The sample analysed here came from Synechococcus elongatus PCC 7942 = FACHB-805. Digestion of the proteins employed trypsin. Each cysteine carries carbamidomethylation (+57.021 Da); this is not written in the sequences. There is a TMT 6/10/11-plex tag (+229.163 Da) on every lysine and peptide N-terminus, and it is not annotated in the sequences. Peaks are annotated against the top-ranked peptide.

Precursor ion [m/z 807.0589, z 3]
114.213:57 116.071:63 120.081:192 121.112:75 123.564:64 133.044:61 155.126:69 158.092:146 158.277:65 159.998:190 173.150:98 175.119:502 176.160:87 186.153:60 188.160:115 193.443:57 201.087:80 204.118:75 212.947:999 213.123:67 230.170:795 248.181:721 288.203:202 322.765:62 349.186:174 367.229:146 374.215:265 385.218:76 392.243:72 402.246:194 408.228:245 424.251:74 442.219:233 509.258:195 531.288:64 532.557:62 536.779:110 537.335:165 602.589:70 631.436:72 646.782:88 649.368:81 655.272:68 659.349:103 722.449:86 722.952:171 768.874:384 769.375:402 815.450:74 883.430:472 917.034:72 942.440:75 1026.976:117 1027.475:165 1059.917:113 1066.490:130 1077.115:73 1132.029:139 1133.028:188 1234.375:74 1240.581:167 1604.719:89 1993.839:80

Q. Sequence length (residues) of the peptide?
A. A total of 19 residues.

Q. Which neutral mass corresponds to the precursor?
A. Take the m/z, subtract 1.00728, multiply what remains by 3, and you get 2418.155 Da.

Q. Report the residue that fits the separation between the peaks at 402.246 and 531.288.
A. Measured gap 129.042 versus residue mass 129.043: a match to glutamate (E).

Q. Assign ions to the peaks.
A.
y1 175.119
y2 288.203
y3 402.246
y4 531.288
y5 659.349
y6 815.450
y6^2+ 408.228
y8^2+ 509.258
y13^2+ 768.874
y18^2+ 1026.976
b1 367.229
b2 424.251
b3 537.335
b4^2+ 349.186
b6 883.430
b6^2+ 442.219
b13 1604.719
b17^2+ 1066.490
y1-NH3 158.092
y3-NH3 385.218
Imm-F 120.081
Imm-C(cam) 133.044
intact tag 230.170
y13^2+ isotope 769.375
y18^2+ isotope 1027.475

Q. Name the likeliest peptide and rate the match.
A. HGLCADLGFSDSDRQENIR
Confidence in the match: 0.99